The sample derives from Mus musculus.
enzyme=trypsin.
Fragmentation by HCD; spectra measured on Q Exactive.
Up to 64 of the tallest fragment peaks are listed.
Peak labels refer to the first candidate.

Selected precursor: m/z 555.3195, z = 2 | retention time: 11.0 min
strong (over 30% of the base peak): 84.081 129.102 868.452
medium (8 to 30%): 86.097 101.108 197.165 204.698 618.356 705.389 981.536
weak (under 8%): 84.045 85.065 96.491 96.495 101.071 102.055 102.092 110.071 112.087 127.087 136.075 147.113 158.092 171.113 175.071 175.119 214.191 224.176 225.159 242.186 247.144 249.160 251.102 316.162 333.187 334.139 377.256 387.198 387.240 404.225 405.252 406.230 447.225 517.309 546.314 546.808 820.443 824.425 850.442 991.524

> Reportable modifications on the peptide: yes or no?
No.

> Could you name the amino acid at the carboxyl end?
R, arginine.

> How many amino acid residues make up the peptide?
10 residues in total.

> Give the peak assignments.
175.119 y1 +R, 333.187 y3 +GT, 404.225 y4 +A, 517.309 y5 +L, 618.356 y6 +T, 705.389 y7 +S, 868.452 y8 +Y, 981.536 y9 +I, 242.186 b2 +KI, 405.252 b3 +Y, 158.092 y1-NH3, 316.162 y3-NH3, 387.198 y4-NH3, 850.442 y8-H2O, 224.176 b2-H2O, 225.159 b2-NH3, 387.240 b3-H2O, 101.108 a1, 214.191 a2, 377.256 a3, 546.314 p-H2O++, 546.808 p-NH3++, 251.102 YS internal, 84.081 imm K-NH3, 86.097 imm L/I, 112.087 imm R-NH3, 136.075 imm Y

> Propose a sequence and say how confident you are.
1. KIYSTLAGTR (prob. 99%)

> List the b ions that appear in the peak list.
b2 and b3.

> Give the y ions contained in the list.
y1, y3, y4, y5, y6, y7, y8 and y9.